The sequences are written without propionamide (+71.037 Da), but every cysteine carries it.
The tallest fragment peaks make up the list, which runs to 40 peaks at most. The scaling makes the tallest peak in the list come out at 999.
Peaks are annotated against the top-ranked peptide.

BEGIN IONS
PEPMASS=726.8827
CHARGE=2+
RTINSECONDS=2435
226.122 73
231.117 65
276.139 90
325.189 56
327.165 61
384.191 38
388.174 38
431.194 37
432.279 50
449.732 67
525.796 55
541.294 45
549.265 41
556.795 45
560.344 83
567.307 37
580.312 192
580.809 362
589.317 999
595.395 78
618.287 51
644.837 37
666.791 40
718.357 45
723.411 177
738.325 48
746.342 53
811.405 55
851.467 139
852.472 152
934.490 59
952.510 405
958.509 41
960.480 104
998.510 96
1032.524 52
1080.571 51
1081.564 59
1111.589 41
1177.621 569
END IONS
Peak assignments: y4 (432.279), y5 +Q (560.344), y6 +Y (723.411), y8 +GA (851.467), y9 +T (952.510), y10 +Q (1080.571), y11 +P (1177.621), y11(2+) (589.317), b2 +FQ (276.139), y9-H2O (934.490), y11-H2O(2+) (580.312), y11-NH3(2+) (580.809), y12-NH3(2+) (644.837), prec-NH3(2+) (718.357), int QP (226.122), int PQT (327.165), int PQTG (384.191), int PQTGAY (618.287), y8 13C (852.472)
Peptide matches:
#1 FQPQTGAYQTLAK - firm, 99%
Modified residues: none; Theoretical neutral mass: 1451.7409 Da; Precursor error: +6.9 ppm; Share of listed intensity explained: 76%; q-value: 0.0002; Source protein: Protein transport protein Sec24C (SEC24C, P53992); Residues: 673-685; Organism: Homo sapiens; Neutral mass: 1451.751 Da; Termini: one end was not made by the enzyme

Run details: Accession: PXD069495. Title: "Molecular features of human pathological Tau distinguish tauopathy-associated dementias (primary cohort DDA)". The sample under study is from Homo sapiens. Conditions of this sample: material: cerebral cortex; clinical group: Alzheimer disease; extract: sarkosyl-insoluble fraction. enzyme=trypsin. The experiment used timsTOF Pro as its mass spectrometer.